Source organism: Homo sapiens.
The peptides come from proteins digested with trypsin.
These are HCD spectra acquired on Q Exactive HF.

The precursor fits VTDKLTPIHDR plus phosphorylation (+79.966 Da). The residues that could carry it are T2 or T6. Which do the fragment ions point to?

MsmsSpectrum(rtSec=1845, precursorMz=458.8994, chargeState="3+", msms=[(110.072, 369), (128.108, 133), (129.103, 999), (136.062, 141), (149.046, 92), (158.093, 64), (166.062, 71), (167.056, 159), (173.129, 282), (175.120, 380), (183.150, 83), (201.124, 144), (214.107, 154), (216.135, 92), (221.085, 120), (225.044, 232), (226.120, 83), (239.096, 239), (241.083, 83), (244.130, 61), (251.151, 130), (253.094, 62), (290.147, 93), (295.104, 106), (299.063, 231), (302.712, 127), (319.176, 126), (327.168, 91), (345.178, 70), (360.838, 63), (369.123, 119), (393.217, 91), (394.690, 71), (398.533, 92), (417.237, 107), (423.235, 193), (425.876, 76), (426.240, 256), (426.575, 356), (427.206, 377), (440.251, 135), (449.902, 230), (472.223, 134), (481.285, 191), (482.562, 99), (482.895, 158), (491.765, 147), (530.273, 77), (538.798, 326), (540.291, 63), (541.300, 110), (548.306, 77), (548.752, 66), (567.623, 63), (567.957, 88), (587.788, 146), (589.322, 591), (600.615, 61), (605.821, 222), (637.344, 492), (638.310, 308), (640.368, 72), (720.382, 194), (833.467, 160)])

There is a fit between b2 at 201.124, y8++ at 530.273 and y9++ at 587.788 and T6, and none between b2 at 201.124, y8++ at 530.273 and y9++ at 587.788 and T2. The modification is placed on T6, which gives VTDKLT[Phospho]PIHDR.

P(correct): 99%
Peak annotations:
- immonium H, 110.072
- y1-NH3, 158.093
- a2, 173.129
- y1, 175.120
- b2, 201.124
- y3++, 214.107
- internal DK-CO, 216.135
- internal DK, 244.130
- internal IH, 251.151
- internal HD, 253.094
- y2, 290.147
- internal LT[Phospho], 295.104
- y5++, 319.176
- internal TDK-H2O, 327.168
- internal TDK, 345.178
- y7-H3PO4++, 417.237
- y10+++, 425.876
- parent-H3PO4+++, 426.240
- parent-H3PO4+++ isotope, 426.575
- y3, 427.206
- y8-H3PO4++, 481.285
- y8++, 530.273
- y9-H3PO4++, 538.798
- y4, 540.291
- y9++, 587.788
- y10-H3PO4++, 589.322
- y5, 637.344
- y10++, 638.310
- b6-H3PO4, 640.368
- y6-H3PO4, 720.382
- y7-H3PO4, 833.467